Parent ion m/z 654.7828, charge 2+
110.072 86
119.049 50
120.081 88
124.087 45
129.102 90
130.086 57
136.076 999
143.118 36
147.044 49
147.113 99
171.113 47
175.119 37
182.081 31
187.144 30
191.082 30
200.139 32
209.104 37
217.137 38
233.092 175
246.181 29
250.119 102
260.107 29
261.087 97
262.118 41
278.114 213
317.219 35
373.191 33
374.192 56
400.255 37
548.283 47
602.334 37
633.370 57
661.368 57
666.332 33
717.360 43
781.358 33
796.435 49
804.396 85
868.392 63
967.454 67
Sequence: YNYSDAM(+15.99)MAVK
ID confidence: 0.50
Lower-ranked matches: YNYSDAMM(+15.99)AVK (prob. 0.50)
The fragments leave the site open.
Precursor neutral mass: 1307.551 Da
Fragment annotation (first sequence):
m/z 129.102: y1-H2O
m/z 130.086: y1-NH3
m/z 136.076: Imm-Y
m/z 143.118: int(AV-CO)
m/z 147.113: y1
m/z 171.113: int(AV)
m/z 246.181: y2
m/z 250.119: a2
m/z 260.107: b2-H2O
m/z 261.087: b2-NH3
m/z 278.114: b2
m/z 317.219: y3
m/z 602.334: y6-CH4SO
m/z 666.332: y6
m/z 717.360: y7-CH4SO
m/z 781.358: y7
m/z 804.396: y8-CH4SO
m/z 868.392: y8
m/z 967.454: y9-CH4SO

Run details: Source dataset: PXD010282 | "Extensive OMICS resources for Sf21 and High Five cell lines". Species in the dataset: Spodoptera frugiperda and Trichoplusia ni. Recorded for this sample: strain: Sf21; material: cells; extract: tryptic peptides, high pH reversed-phase prefractionated; method: MaxQuant Andromeda peak list, HCD FTMS. The proteins underwent trypsin digestion. The software merged each recognised isotope cluster into one peak at charge 1.